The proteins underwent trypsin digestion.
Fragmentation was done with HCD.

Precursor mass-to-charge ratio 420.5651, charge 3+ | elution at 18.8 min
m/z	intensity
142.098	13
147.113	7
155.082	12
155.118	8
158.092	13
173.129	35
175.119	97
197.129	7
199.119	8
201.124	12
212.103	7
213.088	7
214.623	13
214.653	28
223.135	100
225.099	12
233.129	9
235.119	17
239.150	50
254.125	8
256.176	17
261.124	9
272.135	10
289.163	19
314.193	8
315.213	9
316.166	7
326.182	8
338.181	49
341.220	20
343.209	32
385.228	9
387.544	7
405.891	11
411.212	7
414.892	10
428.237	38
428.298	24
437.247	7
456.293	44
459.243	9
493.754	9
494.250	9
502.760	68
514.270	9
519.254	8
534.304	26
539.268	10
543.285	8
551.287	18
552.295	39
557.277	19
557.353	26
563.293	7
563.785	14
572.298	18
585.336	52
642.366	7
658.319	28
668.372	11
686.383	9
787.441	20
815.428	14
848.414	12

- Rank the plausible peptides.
  1) VRSLETENRR | high

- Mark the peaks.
  y1-NH3 158.092
int(SL-CO) 173.129
y1 175.119
int(SL) 201.124
y3-NH3^2 214.623
y3^2 223.135
b2-NH3 239.150
b2 256.176
y2-NH3 314.193
a3 315.213
b3-NH3 326.182
y5^2 338.181
b3 343.209
y9^3 387.544
prec-NH3^3 414.892
y3-NH3 428.237
a4 428.298
b4 456.293
y7^2 459.243
y8-H2O^2 493.754
y8-NH3^2 494.250
y8^2 502.760
b9^2 543.285
y4-NH3 557.277
y9-NH3^2 572.298
b5 585.336
b6-H2O 668.372
b6 686.383
b7 815.428